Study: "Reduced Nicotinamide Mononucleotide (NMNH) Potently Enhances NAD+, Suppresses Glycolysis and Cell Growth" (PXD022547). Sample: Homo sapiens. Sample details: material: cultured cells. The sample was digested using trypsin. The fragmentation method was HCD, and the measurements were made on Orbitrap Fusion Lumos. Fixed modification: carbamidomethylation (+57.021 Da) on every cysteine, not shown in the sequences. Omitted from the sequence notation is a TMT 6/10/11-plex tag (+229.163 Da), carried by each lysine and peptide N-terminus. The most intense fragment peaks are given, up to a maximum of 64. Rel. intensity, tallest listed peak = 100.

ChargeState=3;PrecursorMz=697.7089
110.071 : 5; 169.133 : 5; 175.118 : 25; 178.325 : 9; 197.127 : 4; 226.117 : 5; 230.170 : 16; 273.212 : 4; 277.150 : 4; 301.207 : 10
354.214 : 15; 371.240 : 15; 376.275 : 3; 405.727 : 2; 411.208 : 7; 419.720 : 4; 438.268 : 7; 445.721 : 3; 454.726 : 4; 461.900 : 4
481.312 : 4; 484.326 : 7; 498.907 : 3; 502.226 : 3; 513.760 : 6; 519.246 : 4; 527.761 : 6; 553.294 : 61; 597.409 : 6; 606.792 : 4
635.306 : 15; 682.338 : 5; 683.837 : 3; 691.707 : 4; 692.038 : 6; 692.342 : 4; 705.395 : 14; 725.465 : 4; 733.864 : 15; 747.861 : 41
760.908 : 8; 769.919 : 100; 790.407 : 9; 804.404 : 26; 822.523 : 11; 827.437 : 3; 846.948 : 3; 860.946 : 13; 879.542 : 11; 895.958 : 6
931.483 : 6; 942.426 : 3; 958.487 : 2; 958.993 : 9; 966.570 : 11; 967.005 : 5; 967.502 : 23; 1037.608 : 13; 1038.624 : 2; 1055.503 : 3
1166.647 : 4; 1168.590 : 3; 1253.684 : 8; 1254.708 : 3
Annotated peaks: 110.071 (Imm-H), 169.133 (int(PV-CO)), 175.118 (y1+), 197.127 (int(PV)), 226.117 (int(PQ)), 230.170 (intact tag), 273.212 (a1+), 277.150 (b3++), 301.207 (b1+), 354.214 (y3-NH3+), 371.240 (y3+), 411.208 (b5-NH3++), 419.720 (b5++), 438.268 (b2+), 454.726 (b6-NH3++), 484.326 (y4+), 502.226 (int(ERSE)), 519.246 (b7-NH3++), 527.761 (b7++), 553.294 (b3+), 597.409 (y5+), 606.792 (b9++), 635.306 (b10++), 682.338 (b4+), 683.837 (b11++), 691.707 (precursor-H2O+++), 692.038 (precursor-NH3+++), 705.395 (y13++), 725.465 (y6+), 747.861 (b12++), 760.908 (y14-H2O++), 769.919 (y14++), 804.404 (b13++), 822.523 (y7+), 827.437 (y15++), 860.946 (b14++), 879.542 (y8+), 895.958 (y16++), 958.993 (b16++), 966.570 (y9+), 1037.608 (y10+), 1166.647 (y11+), 1253.684 (y12+)
Possible sequences:
  AHDERSEASGPQLLPVR | 0.99
Mods: only the fixed ones
Elemental formula: C86[13C]4H148N27[15N]O29
Calculated mass: 2090.1072 Da
Explained intensity: 82%
Bonds covered: 15 of 16
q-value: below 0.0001
Taxon: Homo sapiens
Neutral mass: 2090.105 Da
Residues the ladder does not order: P15-V16